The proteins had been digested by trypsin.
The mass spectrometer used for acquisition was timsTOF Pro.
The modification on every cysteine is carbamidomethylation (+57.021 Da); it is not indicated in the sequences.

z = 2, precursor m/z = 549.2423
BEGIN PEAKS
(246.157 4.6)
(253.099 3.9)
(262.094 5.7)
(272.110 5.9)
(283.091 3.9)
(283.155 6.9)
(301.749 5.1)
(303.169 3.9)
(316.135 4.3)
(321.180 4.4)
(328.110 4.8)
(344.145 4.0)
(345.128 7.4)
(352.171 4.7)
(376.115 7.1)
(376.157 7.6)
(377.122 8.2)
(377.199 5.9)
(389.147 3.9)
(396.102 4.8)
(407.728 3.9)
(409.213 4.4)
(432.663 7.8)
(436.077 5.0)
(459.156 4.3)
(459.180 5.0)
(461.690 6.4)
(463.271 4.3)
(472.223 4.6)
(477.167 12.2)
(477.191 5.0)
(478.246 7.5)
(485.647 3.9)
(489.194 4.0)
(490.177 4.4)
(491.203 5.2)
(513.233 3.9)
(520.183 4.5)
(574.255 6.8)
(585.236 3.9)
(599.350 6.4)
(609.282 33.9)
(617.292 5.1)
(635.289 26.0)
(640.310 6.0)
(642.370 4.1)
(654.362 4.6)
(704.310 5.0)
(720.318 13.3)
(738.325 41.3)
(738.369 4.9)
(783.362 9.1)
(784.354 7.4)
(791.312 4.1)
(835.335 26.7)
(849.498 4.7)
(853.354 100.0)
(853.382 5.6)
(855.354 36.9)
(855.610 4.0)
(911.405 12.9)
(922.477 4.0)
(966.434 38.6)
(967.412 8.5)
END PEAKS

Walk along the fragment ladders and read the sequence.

The precursor has m/z 549.2423 and charge 2+, which gives a neutral mass of 1096.470 Da.

Here is the y series, read from the C-terminus and starting from water plus a proton (19.018):
y2 246.157: +227.139 = a gap that may be A + R, or L/I + N, or Q + V (this step gives no order)
y3 377.199: +131.042 = M
y4 478.246: +101.047 = T
y5 609.282: +131.036 = M
y6 738.325: +129.043 = E
y7 853.354: +115.029 = D
y8 966.434: +113.080 = L/I
MH+ - last y ion: 131.04 = M

Putting the steps together: MLDEMTM[227.139]. This is not a full sequence. Mass does not tell L from I, so L stands for either.

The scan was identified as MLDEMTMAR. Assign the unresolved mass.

- AR: calculated 227.138, observed 227.139
Peptide mass: 1096.472 Da (calculated).

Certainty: 99%
Labelled peaks: 246.157 (y2), 377.199 (y3), 478.246 (y4), 609.282 (y5), 738.325 (y6), 853.354 (y7), 966.434 (y8), 489.194 (b4), 720.318 (y6-H2O), 835.335 (y7-H2O), 376.115 (internal-DEM), 477.167 (internal-DEMT)